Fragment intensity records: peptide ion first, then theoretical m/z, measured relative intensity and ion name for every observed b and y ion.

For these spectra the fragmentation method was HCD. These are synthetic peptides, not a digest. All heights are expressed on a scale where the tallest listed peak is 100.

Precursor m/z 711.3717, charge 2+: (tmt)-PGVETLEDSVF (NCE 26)
166.086|12 (y1)
265.155|21 (y2)
352.187|2 (y3)
483.313|21 (b3)
612.355|35 (b4)
713.403|55 (b5)
826.487|100 (b6)
955.530|34 (b7)
1070.557|20 (b8)
1157.589|45 (b9)
1256.657|6 (b10)

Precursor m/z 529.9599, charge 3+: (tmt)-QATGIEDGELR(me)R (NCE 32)
175.119|16 (y1)
229.664|17 (y3^2+)
322.696|100 (y5^2+)
358.229|5 (b1)
380.209|19 (y6^2+)
429.266|4 (b2)
444.730|3 (y7^2+)
458.320|1 (y3)
580.307|2 (y10^2+)
587.335|24 (b4)
615.826|6 (y11^2+)
644.384|3 (y5)
700.419|11 (b5)
707.380|14 (b11^2+)
759.411|2 (y6)
829.462|9 (b6)
944.489|29 (b7)
1130.553|3 (b9)

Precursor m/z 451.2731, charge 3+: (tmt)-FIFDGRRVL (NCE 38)
132.102|5 (y1)
231.170|2 (y2)
300.701|100 (y5^2+)
358.214|1 (y6^2+)
377.239|39 (b1)
387.271|4 (y3)
431.748|3 (y7^2+)
483.274|2 (b6^2+)
488.290|3 (y8^2+)
490.323|31 (b2)
600.394|1 (y5)
637.391|5 (b3)
752.418|24 (b4)

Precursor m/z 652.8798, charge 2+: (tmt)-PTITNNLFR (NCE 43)
175.119|100 (y1)
322.187|16 (y2)
327.223|2 (b1)
428.271|42 (b2)
435.271|12 (y3)
541.355|41 (b3)
549.314|8 (y4)
642.402|24 (b4)
663.357|10 (y5)
756.445|37 (b5)
764.405|16 (y6)
870.488|46 (b6)
877.489|11 (y7)
978.537|10 (y8)
983.572|8 (b7)

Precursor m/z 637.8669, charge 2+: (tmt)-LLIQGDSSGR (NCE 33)
175.119|13 (y1)
232.140|3 (y2)
319.172|3 (y3)
343.254|45 (b1)
406.204|100 (y4)
456.338|43 (b2)
569.422|34 (b3)
578.253|13 (y6)
697.481|22 (b4)
706.311|22 (y7)
754.502|5 (b5)
819.396|29 (y8)
869.529|64 (b6)
932.480|44 (y9)
956.561|9 (b7)
1043.593|7 (b8)

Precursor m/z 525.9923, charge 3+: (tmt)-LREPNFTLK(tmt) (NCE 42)
250.181|30 (b2^2+)
314.703|13 (b3^2+)
343.254|15 (b1)
363.229|4 (b4^2+)
376.276|100 (y1)
420.250|21 (b5^2+)
489.360|77 (y2)
493.785|10 (b6^2+)
499.355|8 (b2)
544.309|16 (b7^2+)
590.407|51 (y3)
600.851|8 (b8^2+)
617.361|4 (y8^2+)
628.398|4 (b3)
725.451|2 (b4)
737.476|17 (y4)
839.494|9 (b5)
851.519|6 (y5)
948.572|14 (y6)
986.562|3 (b6)
1077.614|2 (y7)
1087.610|4 (b7)

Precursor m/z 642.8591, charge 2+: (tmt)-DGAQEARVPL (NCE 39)
229.155|67 (y2)
328.223|3 (y3)
345.197|27 (b1)
402.219|9 (b2)
473.256|26 (b3)
479.251|100 (b7^2+)
484.324|2 (y4)
528.785|7 (b8^2+)
555.361|34 (y5)
577.312|4 (b9^2+)
601.314|33 (b4)
684.404|6 (y6)
730.357|44 (b5)
801.394|18 (b6)
812.462|3 (y7)
883.500|3 (y8)
940.521|60 (y9)
1056.564|4 (b8)

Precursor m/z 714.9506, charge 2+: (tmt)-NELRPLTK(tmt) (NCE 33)
344.213|13 (b1)
376.276|29 (y1)
473.256|38 (b2)
476.793|4 (b6^2+)
477.323|13 (y2)
478.826|84 (y6^2+)
527.316|4 (b7^2+)
543.348|9 (y7^2+)
586.340|18 (b3)
687.460|100 (y4)
742.441|55 (b4)
843.561|8 (y5)
956.645|18 (y6)
1053.625|9 (b7)
1085.688|5 (y7)

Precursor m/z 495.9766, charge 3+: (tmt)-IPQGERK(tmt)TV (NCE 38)
118.086|2 (y1)
219.134|7 (y2)
343.254|78 (b1)
366.750|12 (y4^2+)
440.307|1 (b2)
455.769|8 (b6^2+)
459.782|2 (y6^2+)
523.811|3 (y7^2+)
568.366|7 (b3)
572.338|100 (y8^2+)
576.392|14 (y3)
625.387|8 (b4)
754.430|5 (b5)
1143.668|3 (y8)

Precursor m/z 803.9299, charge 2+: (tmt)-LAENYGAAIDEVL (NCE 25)
132.102|4 (y1)
231.170|24 (y2)
343.254|4 (b1)
360.213|1 (y3)
414.291|4 (b2)
543.334|7 (b3)
657.377|14 (b4)
820.440|24 (b5)
877.462|20 (b6)
948.499|58 (b7)
1019.536|100 (b8)
1132.620|34 (b9)
1247.647|10 (b10)
1376.690|21 (b11)

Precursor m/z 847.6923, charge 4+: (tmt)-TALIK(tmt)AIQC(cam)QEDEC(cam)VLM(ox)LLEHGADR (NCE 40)
175.119|55 (y1)
278.135|15 (y5^2+)
290.146|4 (y2)
331.218|12 (b1)
342.657|3 (y6^2+)
361.183|4 (y3)
399.199|2 (y7^2+)
402.255|16 (b2)
418.204|44 (y4)
455.741|4 (y8^2+)
493.344|63 (b5^2+)
515.339|28 (b3)
528.863|83 (b6^2+)
555.263|65 (y5)
585.405|100 (b7^2+)
628.423|19 (b4)
635.335|2 (y11^2+)
649.434|95 (b8^2+)
684.306|51 (y6)
729.449|29 (b9^2+)
793.479|25 (b10^2+)
797.390|53 (y7)
858.000|29 (b11^2+)
910.474|46 (y8)
915.513|58 (b12^2+)
980.035|48 (b13^2+)
985.681|13 (b5)
1056.718|10 (b6)
1057.510|11 (y9)
1060.050|30 (b14^2+)
1109.584|11 (b15^2+)
1166.126|3 (b16^2+)
1169.802|12 (b7)
1170.594|6 (y10)
1297.861|6 (b8)

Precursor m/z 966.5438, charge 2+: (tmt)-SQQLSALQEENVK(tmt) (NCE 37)
317.202|38 (b1)
376.276|100 (y1)
445.261|51 (b2)
475.344|36 (y2)
573.319|99 (b3)
589.387|43 (y3)
686.403|59 (b4)
718.430|32 (y4)
773.435|62 (b5)
844.473|65 (b6)
847.472|29 (y5)
975.531|26 (y6)
1085.615|24 (b8)
1088.615|22 (y7)
1159.652|17 (y8)
1214.658|17 (b9)
1246.684|26 (y9)
1343.700|12 (b10)
1359.768|12 (y10)
1457.743|13 (b11)
1487.827|5 (y11)
1556.812|7 (b12)
1615.885|2 (y12)

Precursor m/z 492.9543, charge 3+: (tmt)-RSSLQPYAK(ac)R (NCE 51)
175.119|100 (y1)
193.639|27 (b1^2+)
237.155|15 (b2^2+)
280.671|32 (b3^2+)
337.213|17 (b4^2+)
338.692|1 (y5^2+)
345.224|22 (y2)
386.271|12 (b1)
401.243|54 (b5^2+)
416.262|37 (y3)
449.769|14 (b6^2+)
473.303|4 (b2)
560.335|16 (b3)
579.325|38 (y4)
673.419|17 (b4)
676.378|40 (y5)
801.478|13 (b5)
804.436|1 (y6)
1004.552|2 (y8)

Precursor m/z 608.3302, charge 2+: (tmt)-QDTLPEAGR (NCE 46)
175.119|100 (y1)
232.140|13 (y2)
303.178|70 (y3)
358.229|29 (b1)
432.220|4 (y4)
473.256|95 (b2)
529.273|41 (y5)
574.303|78 (b3)
642.357|14 (y6)
687.387|48 (b4)
743.405|45 (y7)
784.440|4 (b5)
858.432|9 (y8)
913.483|6 (b6)
984.520|1 (b7)
1041.541|6 (b8)